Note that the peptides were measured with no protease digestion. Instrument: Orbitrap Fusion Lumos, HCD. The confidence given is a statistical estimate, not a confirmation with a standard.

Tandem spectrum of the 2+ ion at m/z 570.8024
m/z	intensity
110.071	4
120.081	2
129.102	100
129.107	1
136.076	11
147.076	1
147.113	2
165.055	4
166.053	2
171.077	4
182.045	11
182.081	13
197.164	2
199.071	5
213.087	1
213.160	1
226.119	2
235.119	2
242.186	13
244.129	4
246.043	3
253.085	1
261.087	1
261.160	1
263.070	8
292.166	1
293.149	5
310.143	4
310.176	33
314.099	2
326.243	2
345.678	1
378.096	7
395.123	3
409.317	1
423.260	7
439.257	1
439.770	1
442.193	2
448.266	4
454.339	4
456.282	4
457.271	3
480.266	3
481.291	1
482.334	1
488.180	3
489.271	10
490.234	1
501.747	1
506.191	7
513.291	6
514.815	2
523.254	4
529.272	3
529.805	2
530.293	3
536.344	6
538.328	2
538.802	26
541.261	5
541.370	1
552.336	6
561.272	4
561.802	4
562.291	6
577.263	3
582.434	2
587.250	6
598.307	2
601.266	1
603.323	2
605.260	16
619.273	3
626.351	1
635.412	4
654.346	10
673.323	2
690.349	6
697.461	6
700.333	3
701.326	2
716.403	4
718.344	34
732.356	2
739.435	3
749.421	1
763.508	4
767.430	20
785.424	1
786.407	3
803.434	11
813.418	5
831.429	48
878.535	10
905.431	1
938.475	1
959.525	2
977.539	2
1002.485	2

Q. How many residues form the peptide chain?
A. A total of 9 residues.

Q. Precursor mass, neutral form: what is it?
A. In daltons, 1139.590, from (m/z − 1.00728) × 2.

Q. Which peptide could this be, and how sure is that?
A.
#1 DM[+15.9949]DKVLLKY | almost certain, 99%

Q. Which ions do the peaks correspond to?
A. 831.43 [b7+], 718.34 [b6+], 310.18 [y2+], 538.80 [p-CH4SO++], 767.43 [b7-CH4SO+], 605.26 [b5+], 242.19 [internal-LK], 182.08 [y1+], 136.08 [imm. Y], 803.43 [a7+], 878.54 [y7+], 654.35 [b6-CH4SO+], 263.07 [b2+], 423.26 [y3+], 378.10 [b3+], 506.19 [b4+], 562.29 [p-NH3++], 587.25 [b5-H2O+], 690.35 [a6+], 536.34 [y4+], 513.29 [y8++], 813.42 [b7-H2O+], 541.26 [b5-CH4SO+], 199.07 [b2-CH4SO+], 293.15 [y2-NH3+], 454.34 [internal-KVLL], 763.51 [y6+], 561.80 [p-H2O++], 635.41 [y5+], 456.28 [internal-DKVL], 244.13 [internal-DK], 700.33 [b6-H2O+], 488.18 [b4-H2O+], 577.26 [a5+], 480.27 [b8++], 314.10 [b3-CH4SO+], 959.53 [b8+], 442.19 [b4-CH4SO+], 326.24 [internal-VLL], 213.16 [internal-VL], 292.17 [y2-H2O+], 439.77 [y7++], 481.29 [y8-CH4SO++], 490.23 [internal-M[+15.9949]DKV]

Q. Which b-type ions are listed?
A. b2, b3, b4, b5, b6, b7 and b8.